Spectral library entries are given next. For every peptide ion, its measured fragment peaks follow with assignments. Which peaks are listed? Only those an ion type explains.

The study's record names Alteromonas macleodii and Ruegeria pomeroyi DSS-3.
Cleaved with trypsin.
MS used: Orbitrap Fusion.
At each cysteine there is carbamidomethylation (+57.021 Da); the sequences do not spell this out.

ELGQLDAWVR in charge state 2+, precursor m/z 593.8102
215.139:100 <a2>;
944.493:58 <y8>;
243.133:53 <b2>;
531.303:48 <y4>;
759.414:44 <y6>;
175.119:42 <y1>;
186.087:30 <internal GQ>;
225.123:25 <b2-H2O>;
299.171:22 <internal LGQ>;
460.266:17 <y3>;
274.187:12 <y2>;
300.153:11 <b3>;
201.123:9 <internal LD-CO>;
410.203:9 <b4-H2O>;
159.091:8 <immonium W>;
927.475:8 <y8-NH3>;
887.471:7 <y7>;
158.092:6 <y1-NH3>;
257.160:5 <y2-NH3>;
187.071:5 <internal DA>;
411.184:5 <b4-NH3>;
229.116:5 <internal LD>;
282.144:5 <b3-H2O>;
435.233:4 <y7-H2O^2+>
Est. probability: 90%

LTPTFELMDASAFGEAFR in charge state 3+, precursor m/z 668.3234
579.288:100 <y5>;
726.356:42 <y6>;
175.119:36 <y1>;
884.431:24 <y8>;
187.145:19 <a2>;
215.140:18 <b2>;
797.399:16 <y7>;
393.225:16 <y3>;
475.219:9 <internal PTFE>;
191.119:7 <internal AF-CO>;
158.092:7 <y1-NH3>;
1070.481:7 <y10>;
171.113:6 <internal TP-CO>;
201.088:6 <internal EA>;
187.072:5 <internal DA>;
159.077:5 <internal AS>;
199.108:5 <internal TP>;
322.188:5 <y2>;
522.273:5 <y4>;
390.201:4 <y7-H2O^2+>;
277.117:4 <internal FE>;
247.075:4 <internal MD>;
219.112:4 <internal AF>
Est. probability: 99%

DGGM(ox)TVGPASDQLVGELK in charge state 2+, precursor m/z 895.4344
1213.640:100 <y12>;
460.151:41 <b5-H2O>;
1156.622:29 <y11>;
559.216:26 <b6-H2O>;
230.076:26 <b3>;
446.259:19 <y4>;
1312.706:18 <y13>;
545.328:15 <y5>;
260.196:15 <y2>;
377.112:14 <b4>;
478.157:8 <b5>;
988.531:6 <y9>;
786.465:6 <y7>;
658.407:5 <y6>;
262.084:4 <internal GGM(ox)>;
359.102:4 <b4-H2O>;
313.114:4 <b4-CH4SO>;
205.063:4 <internal GM(ox)>;
187.071:3 <internal GE>;
169.097:3 <internal PA>
Est. probability: 99%

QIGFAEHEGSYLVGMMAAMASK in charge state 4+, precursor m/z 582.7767
578.298:100 <y6>;
709.337:78 <y7>;
507.261:62 <y5>;
214.155:53 <a2>;
897.406:47 <y9>;
305.182:45 <y3>;
234.144:42 <y2>;
436.224:41 <y4>;
601.268:41 <b11-H2O^2+>;
274.123:39 <internal MAA>;
203.086:24 <internal MA>;
519.737:24 <b10-H2O^2+>;
1039.457:22 <b10-NH3>;
242.151:20 <b2>;
658.310:19 <b12-NH3^2+>;
840.378:18 <y8>;
610.277:18 <b11^2+>;
345.160:17 <internal AAMA>;
1091.495:12 <b21^2+>;
401.220:9 <internal LVGM>;
225.124:9 <b2-NH3>;
161.075:9 <internal GM-CO>;
175.090:9 <internal MA-CO>;
429.217:8 <b4-NH3>;
1220.545:8 <b11 iso1>;
216.134:8 <y2-H2O>;
666.816:8 <b12^2+>;
189.069:7 <internal GM>;
1315.599:7 <b12-NH3>;
1219.539:6 <b11>;
657.806:6 <b12-H2O^2+>;
952.425:6 <b9-NH3>;
766.350:6 <b7-NH3>
Est. probability: 99%

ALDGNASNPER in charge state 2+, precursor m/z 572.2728
157.134:100 <a2>;
959.419:96 <y9>;
844.392:58 <y8>;
602.290:55 <y5>;
673.327:41 <y6>;
401.215:41 <y3>;
185.129:35 <b2>;
384.189:20 <y3-NH3>;
175.119:20 <y1>;
515.258:19 <y4>;
787.370:14 <y7>;
942.395:14 <y9-NH3>;
287.099:12 <internal DGN>;
358.137:8 <internal DGNA>;
300.155:7 <b3>;
941.414:7 <y9-H2O>;
229.119:7 <internal LD>;
454.194:6 <b5-NH3>;
498.231:6 <y4-NH3>;
770.339:4 <y7-NH3>;
173.056:2 <internal DG>;
304.161:2 <y2>;
172.072:2 <internal GN>;
471.218:2 <b5>;
471.704:2 <y9-NH3^2+>;
201.123:2 <internal LD-CO>;
286.140:2 <internal LDG>;
542.258:2 <b6>;
227.103:2 <internal PE>;
330.142:1 <internal GNAS>;
383.201:1 <y3-H2O>;
243.108:1 <internal GNA>;
524.251:1 <b6-H2O>;
497.244:1 <y4-H2O>;
339.167:1 <b4-H2O>;
158.093:1 <y1-NH3>
Est. probability: 99%